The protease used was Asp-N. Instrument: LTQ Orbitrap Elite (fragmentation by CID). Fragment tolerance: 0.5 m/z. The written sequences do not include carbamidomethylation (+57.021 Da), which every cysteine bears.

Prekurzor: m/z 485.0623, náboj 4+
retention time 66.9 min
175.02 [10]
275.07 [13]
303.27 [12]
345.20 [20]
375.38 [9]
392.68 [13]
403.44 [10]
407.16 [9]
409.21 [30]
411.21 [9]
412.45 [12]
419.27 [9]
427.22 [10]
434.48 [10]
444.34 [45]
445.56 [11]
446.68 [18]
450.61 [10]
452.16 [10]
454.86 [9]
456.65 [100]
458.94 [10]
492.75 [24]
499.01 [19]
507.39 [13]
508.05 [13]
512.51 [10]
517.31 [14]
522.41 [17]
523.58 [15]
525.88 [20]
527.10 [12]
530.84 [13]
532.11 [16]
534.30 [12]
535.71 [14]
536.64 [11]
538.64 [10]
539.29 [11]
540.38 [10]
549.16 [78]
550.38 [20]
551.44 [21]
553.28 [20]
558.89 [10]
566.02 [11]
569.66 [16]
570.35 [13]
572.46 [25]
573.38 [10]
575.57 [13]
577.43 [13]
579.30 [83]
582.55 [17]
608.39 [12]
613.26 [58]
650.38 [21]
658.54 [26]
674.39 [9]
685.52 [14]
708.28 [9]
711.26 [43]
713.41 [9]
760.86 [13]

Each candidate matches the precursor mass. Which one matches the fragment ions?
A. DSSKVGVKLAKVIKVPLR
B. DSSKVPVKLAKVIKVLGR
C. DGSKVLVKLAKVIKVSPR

The peptide is DSSKVPVKLAKVIKVLGR (B).

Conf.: very strong, 99%
Fragment assignments:
- y1 or a2, 175.02
- y3, 345.20
- y4, 444.34
- b5, 517.31
- y10^2+, 549.16
- y5, 572.46
- y5 M+1, 573.38
- b11^2+, 577.43
- y16^3+, 579.30
- y11^2+, 613.26
- y6, 685.52
- y13^2+, 711.26
- b7, 713.41